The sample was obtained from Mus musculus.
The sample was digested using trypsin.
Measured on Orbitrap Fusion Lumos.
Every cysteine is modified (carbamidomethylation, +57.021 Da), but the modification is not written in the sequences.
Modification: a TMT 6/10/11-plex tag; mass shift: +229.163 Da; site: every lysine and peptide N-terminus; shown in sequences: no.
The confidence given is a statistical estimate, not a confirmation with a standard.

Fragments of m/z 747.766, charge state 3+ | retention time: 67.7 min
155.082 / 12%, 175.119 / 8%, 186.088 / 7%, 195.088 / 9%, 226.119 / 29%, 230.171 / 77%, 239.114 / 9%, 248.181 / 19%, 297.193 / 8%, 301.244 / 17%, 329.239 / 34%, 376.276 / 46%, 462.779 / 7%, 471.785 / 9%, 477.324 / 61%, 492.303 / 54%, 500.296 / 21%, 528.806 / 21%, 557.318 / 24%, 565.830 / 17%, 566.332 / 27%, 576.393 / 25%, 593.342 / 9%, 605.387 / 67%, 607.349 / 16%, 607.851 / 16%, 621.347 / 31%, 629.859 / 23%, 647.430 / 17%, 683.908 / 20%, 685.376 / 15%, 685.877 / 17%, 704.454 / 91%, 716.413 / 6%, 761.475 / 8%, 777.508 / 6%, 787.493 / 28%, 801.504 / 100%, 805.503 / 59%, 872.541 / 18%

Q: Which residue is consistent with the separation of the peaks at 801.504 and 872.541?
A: The two peaks differ by 71.037; this matches alanine (A), residue mass 71.037.

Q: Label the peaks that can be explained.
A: 376.276 y1; 477.324 y2; 576.393 y3; 647.430 y4; 801.504 y6; 872.541 y7; 593.342 y10++; 329.239 b1; 492.303 b2; 605.387 b3; 704.454 b4; 805.503 b5; 471.785 b6++; 500.296 b7++; 528.806 b8++; 557.318 b9++; 621.347 b10++; 685.376 b11++; 787.493 b5-H2O; 462.779 b6-H2O++; 301.244 a1; 777.508 a5; 155.082 internal PG; 186.088 internal GQ; 195.088 internal HG; 226.119 internal APG; 239.114 internal TH; 230.171 intact tag; 685.877 b11++ 13C

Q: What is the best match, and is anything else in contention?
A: VYIVTHGGGQQAPGAVTK (99%)

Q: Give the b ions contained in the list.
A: b1, b2, b3, b4, b5, b6, b7, b8, b9, b10 and b11.